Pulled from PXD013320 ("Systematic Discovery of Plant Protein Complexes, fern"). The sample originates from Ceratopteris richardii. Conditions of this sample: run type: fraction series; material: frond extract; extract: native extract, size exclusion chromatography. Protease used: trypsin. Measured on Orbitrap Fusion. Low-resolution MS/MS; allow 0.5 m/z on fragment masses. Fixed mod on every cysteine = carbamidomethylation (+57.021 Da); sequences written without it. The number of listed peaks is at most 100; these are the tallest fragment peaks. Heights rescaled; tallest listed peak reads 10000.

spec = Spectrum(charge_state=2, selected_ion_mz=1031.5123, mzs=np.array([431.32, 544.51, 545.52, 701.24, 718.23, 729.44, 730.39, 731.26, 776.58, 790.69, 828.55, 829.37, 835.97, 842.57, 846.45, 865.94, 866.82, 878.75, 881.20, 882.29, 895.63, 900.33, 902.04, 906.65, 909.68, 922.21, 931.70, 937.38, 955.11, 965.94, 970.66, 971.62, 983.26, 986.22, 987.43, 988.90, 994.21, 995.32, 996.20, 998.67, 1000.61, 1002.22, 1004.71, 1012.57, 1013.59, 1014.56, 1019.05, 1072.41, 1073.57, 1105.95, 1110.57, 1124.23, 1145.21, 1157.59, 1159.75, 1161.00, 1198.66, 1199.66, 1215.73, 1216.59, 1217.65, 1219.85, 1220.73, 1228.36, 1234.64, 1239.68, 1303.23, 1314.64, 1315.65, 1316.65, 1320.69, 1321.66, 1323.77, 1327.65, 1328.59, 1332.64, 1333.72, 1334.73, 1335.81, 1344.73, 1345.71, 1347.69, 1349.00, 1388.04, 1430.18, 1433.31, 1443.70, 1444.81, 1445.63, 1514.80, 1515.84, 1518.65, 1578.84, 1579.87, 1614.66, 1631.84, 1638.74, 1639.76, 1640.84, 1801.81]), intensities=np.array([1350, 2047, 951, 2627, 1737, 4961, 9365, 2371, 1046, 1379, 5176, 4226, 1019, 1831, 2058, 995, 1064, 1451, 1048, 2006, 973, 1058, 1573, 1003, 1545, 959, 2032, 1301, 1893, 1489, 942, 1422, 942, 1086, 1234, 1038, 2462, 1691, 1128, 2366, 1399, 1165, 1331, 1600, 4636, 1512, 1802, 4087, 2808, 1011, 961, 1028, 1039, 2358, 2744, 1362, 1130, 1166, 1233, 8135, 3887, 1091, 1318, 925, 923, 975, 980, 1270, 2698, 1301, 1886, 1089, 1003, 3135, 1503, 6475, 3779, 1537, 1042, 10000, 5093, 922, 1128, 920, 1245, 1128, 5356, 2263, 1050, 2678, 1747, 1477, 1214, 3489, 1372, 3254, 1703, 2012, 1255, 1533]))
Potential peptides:
#1 MNSSGAAVQGSGWVWLGLNK (0.99)
Mods: none; Molecular formula: C91H140N26O27S; Precursor error: -0.1 ppm; Bonds covered: 11 of 19; Protein match: Superoxide dismutase (KP509_21G003000, A0A8T2S8Y7); Residues: 141-160; Protein's organism: Ceratopteris richardii; Measured neutral mass: 2061.010 Da; Order not shown by the fragments: N2-A6, G12-V14, G17-L18, N19-K20
Explained peaks: [(431.32, "y4"), (544.51, "y5"), (545.52, "y5 M+1"), (701.24, "b8-NH3"), (718.23, "b8"), (730.39, "y6"), (731.26, "y6 M+1"), (846.45, "b9"), (965.94, "y19^2"), (1072.41, "y9"), (1073.57, "y9 M+1"), (1159.75, "y10"), (1198.66, "y11-H2O"), (1216.59, "y11"), (1217.65, "y11 M+1"), (1314.64, "b14-H2O"), (1315.65, "b14-NH3"), (1316.65, "b14-NH3 M+1"), (1332.64, "b14"), (1333.72, "b14 M+1"), (1344.73, "y12"), (1345.71, "y12 M+1"), (1443.70, "y13"), (1444.81, "y13 M+1"), (1514.80, "y14"), (1515.84, "y14 M+1"), (1518.65, "b15"), (1614.66, "b16-NH3"), (1631.84, "b16"), (1801.81, "b18")]